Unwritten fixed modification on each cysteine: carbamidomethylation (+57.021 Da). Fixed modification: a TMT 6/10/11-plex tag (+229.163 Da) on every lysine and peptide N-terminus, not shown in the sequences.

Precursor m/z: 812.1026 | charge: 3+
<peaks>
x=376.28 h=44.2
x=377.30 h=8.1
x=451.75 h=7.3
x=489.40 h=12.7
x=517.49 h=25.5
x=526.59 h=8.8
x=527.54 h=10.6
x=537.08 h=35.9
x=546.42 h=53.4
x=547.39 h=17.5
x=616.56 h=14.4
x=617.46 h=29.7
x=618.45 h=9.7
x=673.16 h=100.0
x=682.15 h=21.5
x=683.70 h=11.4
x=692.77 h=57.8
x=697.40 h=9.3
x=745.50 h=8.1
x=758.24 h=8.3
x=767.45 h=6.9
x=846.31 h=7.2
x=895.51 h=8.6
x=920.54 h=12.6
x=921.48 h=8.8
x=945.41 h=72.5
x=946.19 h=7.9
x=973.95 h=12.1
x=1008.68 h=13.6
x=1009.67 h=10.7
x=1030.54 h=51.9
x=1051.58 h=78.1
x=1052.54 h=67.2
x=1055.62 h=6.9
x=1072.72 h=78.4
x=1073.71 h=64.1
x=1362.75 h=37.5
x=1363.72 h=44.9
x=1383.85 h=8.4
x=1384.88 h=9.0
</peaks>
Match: WSNMATMPTLPETQAGIK (very high)
Modified residues: only the fixed ones; Elemental formula: C102[13C]8H178N24[15N]2O31S2; Monoisotopic mass: 2433.2802 Da; Error: +2.4 ppm; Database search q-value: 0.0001; Organism: Homo sapiens; Observed mass: 2433.286 Da; Order not fixed by the main ion series: W1-T6, P8-L10, P11-T13
Assigned peaks: 376.28 -> y(1); 377.30 -> y(1) isotope; 489.40 -> y(2); 526.59 -> b(7)++; 537.08 -> y(8)++; 546.42 -> y(3); 547.39 -> y(3) isotope; 616.56 -> b(9)-H2O++; 617.46 -> y(4); 618.45 -> y(4) isotope; 673.16 -> b(10)-H2O++; 682.15 -> b(10)++; 683.70 -> y(11)-H2O++; 692.77 -> y(11)++; 745.50 -> y(5); 758.24 -> y(12)++; 920.54 -> b(6); 921.48 -> b(6) isotope; 945.41 -> b(15)++; 973.95 -> b(16)++; 1051.58 -> b(7); 1055.62 -> y(8)-NH3; 1072.72 -> y(8); 1073.71 -> y(8) isotope; 1362.75 -> b(10); 1383.85 -> y(11); 1384.88 -> y(11) isotope

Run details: The sample is from Homo sapiens. Sample details: run type: fraction series; strain: Jurkat; material: cells; health: T-cell acute lymphoblastic leukemia cell line; time: 4 hours; tmt channels: vehicle (DMSO) x3, ALV1 1 µM, ALV2 1 µM; fraction: 8. Proteolysis was carried out with trypsin. Measured on Orbitrap Fusion Lumos (CID). MS2 resolution: low (0.5 m/z tolerance).